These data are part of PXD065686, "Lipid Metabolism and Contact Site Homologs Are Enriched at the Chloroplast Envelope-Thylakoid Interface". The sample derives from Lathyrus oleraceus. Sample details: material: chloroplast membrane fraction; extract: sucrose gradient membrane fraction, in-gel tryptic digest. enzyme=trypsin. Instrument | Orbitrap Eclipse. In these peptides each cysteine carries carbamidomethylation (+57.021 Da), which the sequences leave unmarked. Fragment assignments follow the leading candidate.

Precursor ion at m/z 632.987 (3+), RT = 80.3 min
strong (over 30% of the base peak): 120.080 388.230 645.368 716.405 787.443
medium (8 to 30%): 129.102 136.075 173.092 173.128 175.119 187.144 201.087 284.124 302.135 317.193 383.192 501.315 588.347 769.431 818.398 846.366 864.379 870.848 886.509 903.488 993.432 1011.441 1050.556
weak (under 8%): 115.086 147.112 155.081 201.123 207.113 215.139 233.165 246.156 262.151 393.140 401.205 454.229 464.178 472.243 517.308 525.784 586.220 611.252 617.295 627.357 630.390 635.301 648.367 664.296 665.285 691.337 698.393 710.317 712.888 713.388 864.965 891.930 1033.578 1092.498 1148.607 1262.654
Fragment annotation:
y_1+ +R: 175.12
y_2+ +A: 246.16
y_3+ +A: 317.19
y_4+ +A: 388.23
y_5+ +L: 501.32
y_6+ +S: 588.35
y_7+ +G: 645.37
y_8+ +A: 716.41
y_9+ +A: 787.44
y_10+ +V: 886.51
y_11+ +F: 1033.58
y_12+ +D: 1148.61
y_13+ +N: 1262.65
b_2+ +AE: 201.09
b_3+ +T: 302.14
b_4+ +V: 401.21
b_5+ +A: 472.24
b_6+ +Y: 635.30
b_8+ +ND: 864.38
b_9+ +F: 1011.44
y_7-H2O+: 627.36
y_8-H2O+: 698.39
y_9-H2O+: 769.43
b_3-H2O+: 284.12
b_4-H2O+: 383.19
b_5-H2O+: 454.23
b_6-H2O+: 617.30
b_8-H2O+: 846.37
b_9-H2O+: 993.43
b_10-H2O+: 1092.50
a_2+: 173.09
internal TV-CO: 173.13
internal TV: 201.12
internal YND: 393.14
internal AYND: 464.18
immonium F: 120.08
immonium Y: 136.08
Putative peptide: AETVAYNDFVAAGSLAAAR
Assignment confidence: very strong
Elemental formula: C83H129N23O28
Theoretical neutral mass: 1895.9377 Da
Intensity explained: 77%
Backbone bonds with an ion: 17 of 18
Organism: Pisum sativum
Measured neutral mass: 1895.939 Da
Order not shown by the fragments: A1-E2